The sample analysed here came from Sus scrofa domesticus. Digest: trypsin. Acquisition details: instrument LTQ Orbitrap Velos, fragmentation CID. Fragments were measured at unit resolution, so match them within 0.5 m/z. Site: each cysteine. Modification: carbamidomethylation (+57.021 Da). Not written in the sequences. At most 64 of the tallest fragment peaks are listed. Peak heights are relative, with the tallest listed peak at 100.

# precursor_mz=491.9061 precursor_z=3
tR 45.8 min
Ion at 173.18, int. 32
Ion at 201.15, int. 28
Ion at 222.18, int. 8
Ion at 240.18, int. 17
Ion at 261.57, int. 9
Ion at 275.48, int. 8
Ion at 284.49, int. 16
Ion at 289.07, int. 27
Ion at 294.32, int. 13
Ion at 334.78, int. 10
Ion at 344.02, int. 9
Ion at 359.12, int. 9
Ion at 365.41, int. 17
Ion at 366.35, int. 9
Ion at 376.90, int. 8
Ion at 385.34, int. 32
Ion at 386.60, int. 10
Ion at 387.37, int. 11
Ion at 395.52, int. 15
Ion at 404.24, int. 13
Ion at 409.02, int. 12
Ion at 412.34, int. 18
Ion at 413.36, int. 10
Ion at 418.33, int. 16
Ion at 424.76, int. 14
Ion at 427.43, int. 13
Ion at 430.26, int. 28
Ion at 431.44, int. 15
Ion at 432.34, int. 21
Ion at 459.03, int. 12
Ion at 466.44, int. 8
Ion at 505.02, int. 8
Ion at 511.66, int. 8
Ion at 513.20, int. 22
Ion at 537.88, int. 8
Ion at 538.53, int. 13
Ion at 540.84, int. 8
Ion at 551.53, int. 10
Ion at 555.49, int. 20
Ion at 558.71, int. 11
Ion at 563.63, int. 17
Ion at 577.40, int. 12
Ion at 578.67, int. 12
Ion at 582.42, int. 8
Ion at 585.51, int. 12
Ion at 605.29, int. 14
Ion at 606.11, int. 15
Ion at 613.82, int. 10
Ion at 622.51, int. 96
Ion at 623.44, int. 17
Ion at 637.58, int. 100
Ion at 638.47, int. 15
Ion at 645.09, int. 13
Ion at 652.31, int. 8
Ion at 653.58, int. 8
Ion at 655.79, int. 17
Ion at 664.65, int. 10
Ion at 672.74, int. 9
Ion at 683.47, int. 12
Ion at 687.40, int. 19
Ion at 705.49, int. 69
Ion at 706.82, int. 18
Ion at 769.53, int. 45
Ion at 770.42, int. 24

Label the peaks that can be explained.
* 294.32 = y2 +M[Oxidation]K
* 365.41 = y3 +A
* 622.51 = y5 +QE
* 769.53 = y6 +F
* 385.34 = y6^2+
* 637.58 = y10^2+
* 201.15 = b2 +TV
* 577.40 = b5 +TFQ
* 705.49 = b6 +Q
* 555.49 = b9^2+ +FQE
* 664.65 = b11^2+ +AM[Oxidation]
* 173.18 = a2
* 623.44 = y5 isotope
* 770.42 = y6 isotope

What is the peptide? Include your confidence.
TVTFQQFQEAM[Oxidation]K
Reliability: firm
Other contenders: n/a

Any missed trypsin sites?
None were missed.

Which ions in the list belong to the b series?
b2, b5, b6, b9 and b11.

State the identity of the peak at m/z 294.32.
That's y2 at m/z 294.32, in other words the last 2 residues (MK), charge 1+.